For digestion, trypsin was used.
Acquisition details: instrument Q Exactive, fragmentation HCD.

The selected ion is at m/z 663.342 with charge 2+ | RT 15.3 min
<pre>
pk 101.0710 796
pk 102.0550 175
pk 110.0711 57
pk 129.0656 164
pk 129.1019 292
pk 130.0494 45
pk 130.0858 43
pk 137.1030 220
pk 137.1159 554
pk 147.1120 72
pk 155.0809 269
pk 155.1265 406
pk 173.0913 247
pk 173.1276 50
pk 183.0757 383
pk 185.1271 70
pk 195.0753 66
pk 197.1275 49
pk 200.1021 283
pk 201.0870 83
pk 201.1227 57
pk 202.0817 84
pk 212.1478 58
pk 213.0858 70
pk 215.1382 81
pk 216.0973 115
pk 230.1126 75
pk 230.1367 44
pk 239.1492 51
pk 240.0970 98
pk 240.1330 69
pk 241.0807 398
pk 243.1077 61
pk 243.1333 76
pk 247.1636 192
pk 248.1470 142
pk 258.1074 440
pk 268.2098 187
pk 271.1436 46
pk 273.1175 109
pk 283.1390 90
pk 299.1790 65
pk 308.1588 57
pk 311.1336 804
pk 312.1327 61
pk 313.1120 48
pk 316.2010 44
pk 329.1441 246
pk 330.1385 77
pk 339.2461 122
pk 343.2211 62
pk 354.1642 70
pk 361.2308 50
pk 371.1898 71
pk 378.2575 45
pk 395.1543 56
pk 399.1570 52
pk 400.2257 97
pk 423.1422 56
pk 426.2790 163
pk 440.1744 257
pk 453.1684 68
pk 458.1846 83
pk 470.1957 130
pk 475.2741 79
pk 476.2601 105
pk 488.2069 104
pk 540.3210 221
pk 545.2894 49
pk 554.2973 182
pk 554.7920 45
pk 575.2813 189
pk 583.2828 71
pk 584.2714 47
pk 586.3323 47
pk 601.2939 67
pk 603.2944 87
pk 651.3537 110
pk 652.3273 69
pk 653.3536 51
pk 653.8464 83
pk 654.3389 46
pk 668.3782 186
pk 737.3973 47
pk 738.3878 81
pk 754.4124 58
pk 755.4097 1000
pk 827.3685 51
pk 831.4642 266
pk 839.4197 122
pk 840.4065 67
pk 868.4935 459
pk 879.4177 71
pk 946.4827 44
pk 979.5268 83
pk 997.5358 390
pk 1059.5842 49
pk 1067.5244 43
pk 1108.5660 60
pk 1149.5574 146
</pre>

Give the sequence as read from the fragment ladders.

Precursor m/z 663.342, charge 2+, neutral mass 1324.669 Da.

Reading from the C-terminal end, the y series starts at water plus a proton (19.018):
y1 155.1265: +136.1087 = K(+8.01)
y2 268.2098: +113.0833 = L/I
y3 339.2461: +71.0363 = A
y4 426.2790: +87.0329 = S
y5 540.3210: +114.0420 = N
y6 668.3782: +128.0572 = Q
y7 755.4097: +87.0315 = S
y8 868.4935: +113.0838 = L/I
y9 997.5358: +129.0423 = E
The whole peptide (MH+) lies 328.14 above the last y ion, matching a stretch that the mass alone does not identify

The b series goes from the N-terminus, and its starting value is a proton (1.007):
b2 201.0870: +200.0797 = a mass that would fit A + E
b3 329.1441: +128.0571 = Q
b4 458.1846: +129.0405 = E

Sequence with mass gaps: (200.0797 Da)QELSQNSALK(+8). Leu and Ile weigh the same, so both are written L.

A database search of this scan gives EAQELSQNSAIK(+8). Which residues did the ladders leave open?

Gap 200.0797 -> EA (200.080)
Peptide mass: 1324.671 Da (calculated).

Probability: 99%
Peaks accounted for:
* 755.4097 = y7
* 311.1336 = b3-18
* 101.0710 = imm(Q)
* 137.1159 = y1-18
* 868.4935 = y8
* 258.1074 = int QE
* 155.1265 = y1
* 997.5358 = y9
* 183.0757 = b2-18
* 200.1021 = int AQ
* 440.1744 = b4-18
* 173.0913 = a2
* 329.1441 = b3
* 540.3210 = y5
* 268.2098 = y2
* 668.3782 = y6
* 554.2973 = y10-18^2
* 102.0550 = a1
* 426.2790 = y4
* 339.2461 = y3
* 216.0973 = int SQ
* 651.3537 = y6-17
* 273.1175 = int NSA
* 240.0970 = int QE-18
* 202.0817 = int NS
* 201.0870 = b2
* 979.5268 = y9-18
* 458.1846 = b4
* 738.3878 = y7-17
* 215.1382 = int EL-28
* 330.1385 = int SQN
* 243.1333 = int EL
* 230.1126 = int QE-28
* 371.1898 = int QEL
* 185.1271 = int AI
* 243.1077 = int QN
* 1108.5660 = y10-17
* 201.1227 = int LS
* 173.1276 = int LS-28
* 737.3973 = y7-18
* 654.3389 = precursor-18^2
* 554.7920 = y10-17^2